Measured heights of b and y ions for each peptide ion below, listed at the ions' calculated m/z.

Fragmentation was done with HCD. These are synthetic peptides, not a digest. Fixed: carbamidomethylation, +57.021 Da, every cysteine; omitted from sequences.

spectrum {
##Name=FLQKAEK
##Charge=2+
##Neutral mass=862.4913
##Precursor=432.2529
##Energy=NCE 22
147.1128, 17 y(1);
261.1598, 33 b(2);
603.3461, 100 y(5);
716.4301, 17 y(6);
717.3930, 17 b(6)
}

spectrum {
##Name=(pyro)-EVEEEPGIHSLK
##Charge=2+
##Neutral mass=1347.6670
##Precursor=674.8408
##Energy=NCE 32
147.1128, 8 y(1);
211.1077, 19 b(2);
260.1969, 3 y(2);
340.1503, 29 b(3);
347.2289, 13 y(3);
376.2267, 17 y(7) 2+;
469.1929, 14 b(4);
484.2878, 20 y(4);
569.7906, 1 y(10) 2+;
597.3719, 2 y(5);
598.2355, 3 b(5);
654.3933, 9 y(6);
751.4461, 100 y(7);
880.4887, 11 y(8);
1002.4527, 3 b(9);
1009.5313, 7 y(9);
1089.4847, 1 b(10);
1138.5739, 2 y(10)
}

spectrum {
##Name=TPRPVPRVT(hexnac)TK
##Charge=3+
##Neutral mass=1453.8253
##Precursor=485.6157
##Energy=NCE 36
147.1128, 64 y(1);
199.1077, 24 b(2);
248.1605, 62 y(2);
355.2088, 100 b(3);
402.7456, 84 b(7) 2+;
452.2798, 11 b(8) 2+;
551.3300, 77 b(5)
}

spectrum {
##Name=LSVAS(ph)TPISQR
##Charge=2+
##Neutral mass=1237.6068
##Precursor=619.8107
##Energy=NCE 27
175.1190, 23 y(1);
201.1234, 42 b(2);
300.1918, 14 b(3);
371.2289, 15 b(4);
390.2096, 24 y(3);
519.7526, 22 y(9) 2+;
600.3464, 100 y(5);
701.3940, 19 y(6);
868.3924, 37 y(7);
939.4296, 37 y(8);
1038.4979, 10 y(9);
1125.5300, 9 y(10)
}

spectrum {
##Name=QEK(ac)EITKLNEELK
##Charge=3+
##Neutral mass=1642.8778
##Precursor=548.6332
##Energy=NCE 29
147.1128, 39 y(1);
258.1085, 11 b(2);
260.1969, 56 y(2);
373.2082, 2 y(6) 2+;
389.2395, 9 y(3);
428.2140, 2 b(3);
437.2556, 29 y(7) 2+;
487.7795, 63 y(8) 2+;
518.2820, 13 y(4);
544.3215, 74 y(9) 2+;
608.8428, 100 y(10) 2+;
628.3301, 50 b(10) 2+;
632.3250, 49 y(5);
670.3406, 4 b(5);
693.8956, 92 y(11) 2+;
745.4091, 61 y(6);
749.3934, 14 b(12) 2+;
758.4169, 27 y(12) 2+;
873.5040, 24 y(7);
974.5517, 15 y(8);
1087.6357, 7 y(9)
}

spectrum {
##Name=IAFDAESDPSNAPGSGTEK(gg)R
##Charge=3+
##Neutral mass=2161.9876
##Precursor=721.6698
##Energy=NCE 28
175.1190, 5 y(1);
185.1284, 19 b(2);
332.1969, 3 b(3);
417.2568, 5 y(2);
447.2238, 4 b(4);
473.2411, 75 y(8) 2+;
508.7596, 11 y(9) 2+;
546.2994, 3 y(3);
657.8235, 35 y(12) 2+;
704.3686, 18 y(5);
715.3369, 8 y(13) 2+;
734.3356, 4 b(7);
758.8530, 8 y(14) 2+;
791.4006, 9 y(6);
823.3743, 7 y(15) 2+;
848.4221, 20 y(7);
849.3625, 15 b(8);
858.8928, 7 y(16) 2+;
916.4063, 10 y(17) 2+;
945.4749, 100 y(8);
989.9405, 12 y(18) 2+;
1016.5120, 9 y(9);
1025.4591, 7 y(19) 2+;
1033.4473, 5 b(10);
1130.5549, 5 y(10);
1218.5273, 7 b(12);
1314.6396, 12 y(12)
}

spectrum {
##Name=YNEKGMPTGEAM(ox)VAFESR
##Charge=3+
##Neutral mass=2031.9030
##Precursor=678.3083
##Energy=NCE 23
175.1190, 10 y(1);
262.1510, 15 y(2);
391.1936, 14 y(3);
428.2051, 26 y(7) 2+;
461.2104, 3 b(8) 2+;
463.7237, 20 y(8) 2+;
535.2511, 12 b(4);
538.2620, 62 y(4);
554.2424, 19 b(10) 2+;
556.7557, 8 y(10) 2+;
589.7610, 20 b(11) 2+;
609.2991, 100 y(5);
655.8059, 93 y(12) 2+;
663.2787, 43 b(12) 2+;
708.3675, 68 y(6);
712.8129, 18 b(13) 2+;
721.3262, 10 y(13) 2+;
723.3130, 65 b(6);
748.3314, 13 b(14) 2+;
855.4029, 47 y(7);
921.4135, 14 b(8);
926.4400, 21 y(8);
1107.4775, 20 b(10);
1112.5040, 13 y(10);
1178.5146, 13 b(11)
}

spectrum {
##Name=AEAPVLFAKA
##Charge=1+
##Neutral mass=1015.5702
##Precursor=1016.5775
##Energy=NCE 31
201.0870, 22 b(2);
218.1499, 42 y(2);
272.1241, 42 b(3);
289.1870, 35 y(3);
369.1768, 42 b(4);
436.2554, 73 y(4);
468.2453, 76 b(5);
549.3395, 52 y(5);
581.3293, 94 b(6);
728.3978, 100 b(7);
745.4607, 75 y(7);
799.4349, 45 b(8);
816.4978, 61 y(8)
}

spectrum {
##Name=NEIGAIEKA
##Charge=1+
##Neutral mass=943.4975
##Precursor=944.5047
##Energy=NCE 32
218.1499, 38 y(2);
244.0928, 96 b(2);
347.1925, 30 y(3);
357.1768, 54 b(3);
414.1983, 50 b(4);
460.2766, 28 y(4);
485.2354, 100 b(5);
531.3137, 15 y(5);
588.3351, 43 y(6);
598.3195, 20 b(6);
701.4192, 29 y(7);
727.3621, 7 b(7);
830.4618, 5 y(8);
855.4570, 4 b(8)
}

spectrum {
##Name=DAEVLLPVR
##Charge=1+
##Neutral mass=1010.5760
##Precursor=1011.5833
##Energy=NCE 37
175.1190, 29 y(1);
187.0713, 20 b(2);
274.1874, 1 y(2);
316.1139, 100 b(3);
371.2401, 25 y(3);
415.1823, 74 b(4);
484.3242, 9 y(4);
528.2664, 20 b(5);
597.4083, 5 y(5);
641.3505, 2 b(6);
696.4767, 20 y(6);
825.5193, 2 y(7);
896.5564, 36 y(8)
}